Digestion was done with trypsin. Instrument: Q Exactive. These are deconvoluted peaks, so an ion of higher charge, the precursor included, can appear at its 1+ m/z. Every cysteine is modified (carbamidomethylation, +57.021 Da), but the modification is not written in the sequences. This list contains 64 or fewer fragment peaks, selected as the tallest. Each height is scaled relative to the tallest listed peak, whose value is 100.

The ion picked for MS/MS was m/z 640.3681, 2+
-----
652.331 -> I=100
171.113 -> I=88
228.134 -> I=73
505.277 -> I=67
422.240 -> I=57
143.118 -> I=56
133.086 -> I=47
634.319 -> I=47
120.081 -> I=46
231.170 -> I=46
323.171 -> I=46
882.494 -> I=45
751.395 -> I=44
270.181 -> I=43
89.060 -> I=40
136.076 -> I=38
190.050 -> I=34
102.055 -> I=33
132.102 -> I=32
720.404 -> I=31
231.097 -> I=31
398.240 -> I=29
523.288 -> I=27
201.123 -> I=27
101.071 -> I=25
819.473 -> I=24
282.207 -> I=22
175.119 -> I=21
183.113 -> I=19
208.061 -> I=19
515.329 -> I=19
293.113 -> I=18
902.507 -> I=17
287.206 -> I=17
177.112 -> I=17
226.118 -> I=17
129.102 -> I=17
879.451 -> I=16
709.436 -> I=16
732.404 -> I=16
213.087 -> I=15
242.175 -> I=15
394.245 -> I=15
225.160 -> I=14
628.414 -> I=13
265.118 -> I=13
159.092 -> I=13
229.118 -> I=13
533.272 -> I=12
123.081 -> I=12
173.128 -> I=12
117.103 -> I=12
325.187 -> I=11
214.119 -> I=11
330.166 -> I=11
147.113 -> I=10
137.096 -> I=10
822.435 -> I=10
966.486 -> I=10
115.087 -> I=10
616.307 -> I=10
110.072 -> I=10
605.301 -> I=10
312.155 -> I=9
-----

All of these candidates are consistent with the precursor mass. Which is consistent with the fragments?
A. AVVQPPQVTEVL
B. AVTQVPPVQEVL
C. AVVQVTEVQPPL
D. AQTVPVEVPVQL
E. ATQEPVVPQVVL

AVVQPPQVTEVL, listed as A.

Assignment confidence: confident, 99%
Interpreted peaks: immonium Q 101.071, immonium E 102.055, y1 132.102, a2 143.118, b2 171.113, y2 231.170, b3 270.181, int. VTE-H2O 312.155, int. QPP 323.171, int. VQP 325.187, int. VTE 330.166, b4 398.240, int. VQPP 422.240, int. PPQVT 523.288, int. PPQVTE 652.331, b7 720.404, b8 819.473, y8 882.494, b9-H2O 902.507